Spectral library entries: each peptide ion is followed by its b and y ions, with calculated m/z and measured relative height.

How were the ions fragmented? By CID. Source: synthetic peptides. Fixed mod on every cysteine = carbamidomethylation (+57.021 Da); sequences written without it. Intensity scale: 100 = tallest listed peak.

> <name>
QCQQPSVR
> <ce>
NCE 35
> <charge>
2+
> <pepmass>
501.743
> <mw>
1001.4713
peak_mz,RA %,ion
175.119,3,y1
274.187,3,y2
289.096,4,b2
357.698,3,y6++
361.219,4,y3
417.155,9,b3
437.714,3,y7++
458.272,100,y4
545.214,7,b4
586.331,12,y5
642.266,1,b5
714.389,8,y6
828.367,1,b7
//

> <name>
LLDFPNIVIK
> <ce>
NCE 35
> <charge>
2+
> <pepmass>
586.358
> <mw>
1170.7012
peak_mz,RA %,ion
227.175,23,b2
260.197,3,y2
342.202,24,b3
359.265,5,y3
473.274,1,y8++
489.271,16,b4
529.816,5,y9++
683.445,65,y6
813.451,4,b7
830.513,26,y7
912.519,4,b8
945.540,100,y8
1025.603,7,b9
1058.625,3,y9
//

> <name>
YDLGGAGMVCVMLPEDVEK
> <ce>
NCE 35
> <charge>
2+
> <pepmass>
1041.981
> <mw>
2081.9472
peak_mz,RA %,ion
375.224,2,y3
490.251,5,y4
577.262,3,b6
619.293,1,y5
634.283,3,b7
716.346,100,y6
765.324,7,b8
817.883,2,y15++
829.430,34,y7
846.394,13,y16++
864.392,11,b9
902.936,11,y17++
960.471,29,y8
1024.423,11,b10
1059.539,10,y9
1123.491,9,b11
1219.570,46,y10
1254.532,13,b12
1318.638,27,y11
1367.616,35,b13
1449.679,5,y12
1506.700,17,y13
1577.737,3,y14
1634.759,2,y15
1691.780,2,y16
1807.806,1,b17
1936.849,1,b18
//

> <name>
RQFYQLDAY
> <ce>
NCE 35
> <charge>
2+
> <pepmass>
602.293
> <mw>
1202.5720
peak_mz,RA %,ion
182.081,9,y1
253.118,10,y2
285.167,2,b2
362.182,1,b5++
368.145,6,y3
418.724,6,b6++
432.235,5,b3
476.238,22,b7++
481.229,10,y4
511.756,100,b8++
595.299,8,b4
723.357,23,b5
772.351,3,y6
836.441,21,b6
919.420,1,y7
951.468,22,b7
1022.505,39,b8
//

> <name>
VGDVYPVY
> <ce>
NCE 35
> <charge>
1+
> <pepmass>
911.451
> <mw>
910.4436
peak_mz,RA %,ion
272.124,3,b3
281.150,1,y2
371.193,2,b4
378.202,100,y3
534.256,55,b5
541.266,44,y4
631.309,15,b6
640.334,1,y5
730.377,68,b7
//

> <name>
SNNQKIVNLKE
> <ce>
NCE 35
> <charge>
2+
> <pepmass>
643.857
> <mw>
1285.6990
peak_mz,RA %,ion
202.082,3,b2
276.155,25,y2
301.679,11,y5++
316.125,5,b3
343.185,2,b6++
358.221,2,y6++
389.239,9,y3
392.719,3,b7++
422.269,2,y7++
444.184,11,b4
449.741,4,b8++
486.298,6,y8++
503.282,42,y4
506.283,10,b9++
543.319,19,y9++
570.330,35,b10++
572.279,18,b5
600.341,28,y10++
602.351,32,y5
685.363,24,b6
715.435,22,y6
784.431,55,b7
843.530,22,y7
898.474,27,b8
971.588,6,y8
1011.558,100,b9
1085.631,5,y9
1139.653,3,b10
//